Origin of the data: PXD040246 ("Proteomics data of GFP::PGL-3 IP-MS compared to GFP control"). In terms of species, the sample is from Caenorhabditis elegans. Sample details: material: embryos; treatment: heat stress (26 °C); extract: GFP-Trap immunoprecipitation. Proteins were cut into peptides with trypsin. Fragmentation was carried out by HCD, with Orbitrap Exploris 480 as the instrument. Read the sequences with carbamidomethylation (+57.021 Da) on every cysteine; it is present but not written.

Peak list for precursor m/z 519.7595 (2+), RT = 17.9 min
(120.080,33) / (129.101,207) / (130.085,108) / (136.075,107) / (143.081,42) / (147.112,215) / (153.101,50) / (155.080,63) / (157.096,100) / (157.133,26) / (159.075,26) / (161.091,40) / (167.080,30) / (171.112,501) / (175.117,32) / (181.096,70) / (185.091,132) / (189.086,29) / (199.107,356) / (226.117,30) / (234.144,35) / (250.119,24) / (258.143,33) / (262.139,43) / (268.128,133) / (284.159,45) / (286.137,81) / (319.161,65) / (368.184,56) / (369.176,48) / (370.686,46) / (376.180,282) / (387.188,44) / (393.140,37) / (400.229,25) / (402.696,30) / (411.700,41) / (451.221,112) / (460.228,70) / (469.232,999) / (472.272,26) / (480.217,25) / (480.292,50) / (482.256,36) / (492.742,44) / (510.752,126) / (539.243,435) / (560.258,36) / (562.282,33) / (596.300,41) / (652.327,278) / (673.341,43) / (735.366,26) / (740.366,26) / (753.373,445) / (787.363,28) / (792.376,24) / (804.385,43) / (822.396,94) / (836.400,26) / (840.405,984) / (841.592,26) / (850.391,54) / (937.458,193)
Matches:
1. TPSTLYGGDK | 99%
Calculated monoisotopic mass: 1037.5029 Da
Error: +1.4 ppm
Source protein: DNA polymerase alpha subunit B (div-1, Q21625)
Protein's organism: Caenorhabditis elegans
Order not fixed by the main ion series: none
Peak identities:
(120.080,33) "none" / (129.101,207) "y1-H2O" / (130.085,108) "y1-NH3" / (136.075,107) "Imm-Y" / (143.081,42) "none" / (147.112,215) "y1" / (153.101,50) "none" / (155.080,63) "none" / (157.096,100) "internal PS-CO" / (157.133,26) "none" / (159.075,26) "none" / (161.091,40) "internal ST-CO" / (167.080,30) "internal PS-H2O" / (171.112,501) "a2" / (175.117,32) "none" / (181.096,70) "b2-H2O" / (185.091,132) "internal PS" / (189.086,29) "internal ST" / (199.107,356) "b2" / (226.117,30) "none" / (234.144,35) "none" / (250.119,24) "none" / (258.143,33) "a3" / (262.139,43) "y2" / (268.128,133) "b3-H2O" / (284.159,45) "none" / (286.137,81) "b3" / (319.161,65) "y3" / (368.184,56) "y7-H2O++" / (369.176,48) "b4-H2O" / (370.686,46) "none" / (376.180,282) "y4" / (387.188,44) "b4" / (393.140,37) "internal YGGD" / (400.229,25) "none" / (402.696,30) "none" / (411.700,41) "y8-H2O++" / (451.221,112) "none" / (460.228,70) "y9-H2O++" / (469.232,999) "y9++" / (472.272,26) "none" / (480.217,25) "none" / (480.292,50) "none" / (482.256,36) "b5-H2O" / (492.742,44) "none" / (510.752,126) "parent-H2O++" / (539.243,435) "y5" / (560.258,36) "none" / (562.282,33) "internal PSTLY" / (596.300,41) "none" / (652.327,278) "y6" / (673.341,43) "none" / (735.366,26) "y7-H2O" / (740.366,26) "none" / (753.373,445) "y7" / (787.363,28) "none" / (792.376,24) "none" / (804.385,43) "none" / (822.396,94) "y8-H2O" / (836.400,26) "none" / (840.405,984) "y8" / (841.592,26) "none" / (850.391,54) "none" / (937.458,193) "y9"